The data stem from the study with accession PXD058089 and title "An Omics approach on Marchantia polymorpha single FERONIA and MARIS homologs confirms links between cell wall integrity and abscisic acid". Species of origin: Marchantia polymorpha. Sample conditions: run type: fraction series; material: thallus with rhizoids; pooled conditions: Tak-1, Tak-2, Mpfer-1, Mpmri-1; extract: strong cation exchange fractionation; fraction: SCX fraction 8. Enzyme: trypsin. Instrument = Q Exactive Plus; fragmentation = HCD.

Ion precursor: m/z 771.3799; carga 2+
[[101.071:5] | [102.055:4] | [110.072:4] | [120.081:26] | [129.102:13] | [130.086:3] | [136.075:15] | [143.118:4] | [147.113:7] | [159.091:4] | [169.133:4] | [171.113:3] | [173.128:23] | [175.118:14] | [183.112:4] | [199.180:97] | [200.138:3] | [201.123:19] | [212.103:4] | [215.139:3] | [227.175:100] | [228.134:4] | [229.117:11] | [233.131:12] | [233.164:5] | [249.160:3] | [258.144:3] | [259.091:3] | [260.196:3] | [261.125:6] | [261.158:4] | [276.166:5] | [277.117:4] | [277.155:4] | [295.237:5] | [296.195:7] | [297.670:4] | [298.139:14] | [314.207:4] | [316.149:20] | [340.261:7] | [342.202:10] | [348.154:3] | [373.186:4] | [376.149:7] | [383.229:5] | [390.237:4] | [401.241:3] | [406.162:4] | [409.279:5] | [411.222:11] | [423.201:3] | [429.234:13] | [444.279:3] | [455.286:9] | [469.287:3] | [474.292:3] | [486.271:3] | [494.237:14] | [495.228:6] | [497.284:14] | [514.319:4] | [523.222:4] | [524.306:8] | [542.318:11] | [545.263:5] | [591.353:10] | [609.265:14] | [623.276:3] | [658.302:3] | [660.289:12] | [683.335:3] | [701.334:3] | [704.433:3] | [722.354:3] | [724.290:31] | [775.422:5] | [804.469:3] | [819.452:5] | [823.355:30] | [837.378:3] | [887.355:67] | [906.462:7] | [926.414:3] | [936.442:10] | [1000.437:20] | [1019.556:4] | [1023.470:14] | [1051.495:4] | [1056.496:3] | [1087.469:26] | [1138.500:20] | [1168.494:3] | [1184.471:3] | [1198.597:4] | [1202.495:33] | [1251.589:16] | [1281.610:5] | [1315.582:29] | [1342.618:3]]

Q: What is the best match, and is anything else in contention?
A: LLLDSLYDDAM[+15.9949]TR
Confidence: confident, 99%

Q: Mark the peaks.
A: y1+ = 175.12, y2+ = 276.17, y3+ = 423.20, y4+ = 494.24, y5+ = 609.27, y6+ = 724.29, y7+ = 887.36, y8+ = 1000.44, y9+ = 1087.47, y10+ = 1202.50, y11+ = 1315.58, b2+ = 227.18, b3+ = 340.26, b4+ = 455.29, b5+ = 542.32, y5-CH4SO+ = 545.26, y6-CH4SO+ = 660.29, y7-CH4SO+ = 823.36, y8-CH4SO+ = 936.44, y9-CH4SO+ = 1023.47, y10-CH4SO+ = 1138.50, y11-CH4SO+ = 1251.59, b5-H2O+ = 524.31, a2+ = 199.18, a5+ = 514.32, internal-SL-CO = 173.13, internal-SL-H2O = 183.11, internal-SL = 201.12, internal-LD = 229.12, internal-LY-CO = 249.16, internal-LY = 277.16, internal-LDS-H2O = 298.14, internal-LDS = 316.15, internal-LLD = 342.20, internal-LLDS = 429.23, imm. Y = 136.08

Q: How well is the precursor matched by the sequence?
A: m/z (calc) = 771.3794; error = +0.6 ppm.

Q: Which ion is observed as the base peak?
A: At m/z 227.175 the ion is b2+, which denotes the first 2 residues (LL), charge 1+.

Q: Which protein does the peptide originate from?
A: ENTH domain-containing protein (AXG93_3524s1160, A0A176WT54), residues 713 to 725.

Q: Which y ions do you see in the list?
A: y1, y2, y3, y4, y5, y6, y7, y8, y9, y10 and y11.